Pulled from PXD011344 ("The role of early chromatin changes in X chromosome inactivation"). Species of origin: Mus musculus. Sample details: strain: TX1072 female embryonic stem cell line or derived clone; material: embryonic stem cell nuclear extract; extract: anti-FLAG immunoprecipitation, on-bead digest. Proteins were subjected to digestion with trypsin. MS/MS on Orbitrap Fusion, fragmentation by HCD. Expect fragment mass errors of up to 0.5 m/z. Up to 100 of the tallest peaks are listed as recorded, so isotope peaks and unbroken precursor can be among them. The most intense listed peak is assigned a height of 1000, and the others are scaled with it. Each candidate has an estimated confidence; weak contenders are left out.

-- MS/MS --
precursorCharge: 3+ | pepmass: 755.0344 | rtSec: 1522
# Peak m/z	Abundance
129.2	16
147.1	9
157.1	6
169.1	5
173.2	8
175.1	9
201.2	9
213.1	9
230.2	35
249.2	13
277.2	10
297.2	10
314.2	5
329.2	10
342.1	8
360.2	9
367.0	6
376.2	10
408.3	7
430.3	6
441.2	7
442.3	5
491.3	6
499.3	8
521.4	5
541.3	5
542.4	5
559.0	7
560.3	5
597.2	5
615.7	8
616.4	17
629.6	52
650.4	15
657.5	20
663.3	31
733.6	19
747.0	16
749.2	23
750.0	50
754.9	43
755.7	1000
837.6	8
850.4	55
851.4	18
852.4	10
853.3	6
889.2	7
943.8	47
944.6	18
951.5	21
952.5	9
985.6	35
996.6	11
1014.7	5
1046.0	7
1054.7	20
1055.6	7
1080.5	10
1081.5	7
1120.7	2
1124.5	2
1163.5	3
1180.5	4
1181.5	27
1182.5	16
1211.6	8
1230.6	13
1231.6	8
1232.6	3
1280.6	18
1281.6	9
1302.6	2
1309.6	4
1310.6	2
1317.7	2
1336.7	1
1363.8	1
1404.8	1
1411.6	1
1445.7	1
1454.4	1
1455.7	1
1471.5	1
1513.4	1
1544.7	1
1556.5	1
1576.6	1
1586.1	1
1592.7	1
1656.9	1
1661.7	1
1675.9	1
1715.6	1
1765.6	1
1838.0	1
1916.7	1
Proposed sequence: EFTPDEVSKPTANDIKDGGSR (probable)
Share of listed intensity explained: 12%
Bonds covered: 12 of 20
Source protein: Ubiquitin carboxyl-terminal hydrolase 54 (Usp54, Q8BL06)
Precursor neutral mass: 2262.081 Da
Residues whose order the peaks leave open: E1-F2, S8-K9, P10-A12, N13-D14, I15-K16, G18-S20
What each peak is:
629.6: y18+++
943.8: y18++
663.3: y19+++
749.2: p-H2O+++
1230.6: y12
249.2: a2
376.2: y4
277.2: b2
175.1: y1
837.6: y16++
367.0: y7++
157.1: y1-H2O
491.3: y5
597.2: y17+++
1302.6: b12
1445.7: y14
1544.7: y15